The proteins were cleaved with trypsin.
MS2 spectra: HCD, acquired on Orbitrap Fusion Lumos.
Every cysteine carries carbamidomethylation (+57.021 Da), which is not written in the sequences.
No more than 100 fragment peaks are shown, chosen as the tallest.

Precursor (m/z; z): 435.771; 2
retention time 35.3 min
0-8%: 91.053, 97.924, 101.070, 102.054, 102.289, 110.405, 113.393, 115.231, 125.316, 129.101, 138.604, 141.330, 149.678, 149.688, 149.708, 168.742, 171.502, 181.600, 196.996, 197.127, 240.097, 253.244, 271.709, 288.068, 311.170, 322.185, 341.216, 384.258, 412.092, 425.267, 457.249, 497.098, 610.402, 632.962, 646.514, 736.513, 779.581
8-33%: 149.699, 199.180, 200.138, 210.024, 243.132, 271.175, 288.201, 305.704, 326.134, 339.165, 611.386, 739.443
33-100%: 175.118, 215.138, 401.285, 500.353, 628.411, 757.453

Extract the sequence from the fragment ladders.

Precursor record: m/z 435.771 | charge 2+ | neutral mass 869.527 Da.

y series read C-terminus first; origin at water plus a proton (19.018):
y1 175.118: +156.100 = R
y2 288.201: +113.083 = L/I
y3 401.285: +113.084 = L/I
y4 500.353: +99.068 = V
y5 628.411: +128.058 = Q
y6 757.453: +129.042 = E
The whole peptide (MH+) lies 113.08 above the last y ion, matching L/I

LEQVLIR is the matched peptide, and its calculated mass is 869.533 Da. The mass differences alone cannot distinguish L from I.

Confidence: 0.99
Fragment assignments: imm(Q) = 101.070, imm(E) = 102.054, y1 = 175.118, a2 = 215.138, b2 = 243.132, y2-NH3 = 271.175, y2 = 288.201, internal QVL = 341.216, y3-NH3 = 384.258, y3 = 401.285, y4 = 500.353, y5-NH3 = 611.386, y5 = 628.411, y6-H2O = 739.443, y6 = 757.453